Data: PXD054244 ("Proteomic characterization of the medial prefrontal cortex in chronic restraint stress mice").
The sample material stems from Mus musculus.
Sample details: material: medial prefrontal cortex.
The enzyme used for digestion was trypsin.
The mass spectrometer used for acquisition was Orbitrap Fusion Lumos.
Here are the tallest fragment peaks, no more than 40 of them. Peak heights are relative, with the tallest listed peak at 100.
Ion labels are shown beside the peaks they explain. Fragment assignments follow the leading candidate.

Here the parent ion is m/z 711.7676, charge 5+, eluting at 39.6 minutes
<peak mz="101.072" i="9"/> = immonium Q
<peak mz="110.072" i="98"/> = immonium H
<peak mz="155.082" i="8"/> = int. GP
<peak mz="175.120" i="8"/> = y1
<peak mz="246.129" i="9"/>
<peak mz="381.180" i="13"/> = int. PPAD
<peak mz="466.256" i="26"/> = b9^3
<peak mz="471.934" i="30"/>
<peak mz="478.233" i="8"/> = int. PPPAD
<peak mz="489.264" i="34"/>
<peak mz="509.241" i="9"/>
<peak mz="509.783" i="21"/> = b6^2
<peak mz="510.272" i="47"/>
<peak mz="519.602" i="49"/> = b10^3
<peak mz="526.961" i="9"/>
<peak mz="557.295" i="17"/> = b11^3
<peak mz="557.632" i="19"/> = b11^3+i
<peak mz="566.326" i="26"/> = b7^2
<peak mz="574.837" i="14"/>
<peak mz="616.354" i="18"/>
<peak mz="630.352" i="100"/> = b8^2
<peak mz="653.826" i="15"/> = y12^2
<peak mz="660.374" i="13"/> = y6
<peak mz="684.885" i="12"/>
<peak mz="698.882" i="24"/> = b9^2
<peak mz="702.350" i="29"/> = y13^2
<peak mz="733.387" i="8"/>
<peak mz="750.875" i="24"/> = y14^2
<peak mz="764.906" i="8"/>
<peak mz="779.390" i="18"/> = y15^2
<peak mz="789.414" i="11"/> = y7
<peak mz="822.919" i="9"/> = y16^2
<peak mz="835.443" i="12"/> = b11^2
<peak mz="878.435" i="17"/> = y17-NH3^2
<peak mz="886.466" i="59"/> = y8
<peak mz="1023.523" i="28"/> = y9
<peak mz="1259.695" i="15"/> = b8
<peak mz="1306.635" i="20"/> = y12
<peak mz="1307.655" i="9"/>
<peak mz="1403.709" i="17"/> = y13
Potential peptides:
  [+304.2071]-RGEIEELQHC[+57.0215]LLQSGPPPADHPEAAETLR (prob. 0.99)
Elemental formula: C146[13C]7H245N43[15N]2O50S
Precursor mass error: +3.0 ppm
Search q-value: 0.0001
Order not fixed by the main ion series: R1-E6, L12-Q13, P18-D20, A24-L28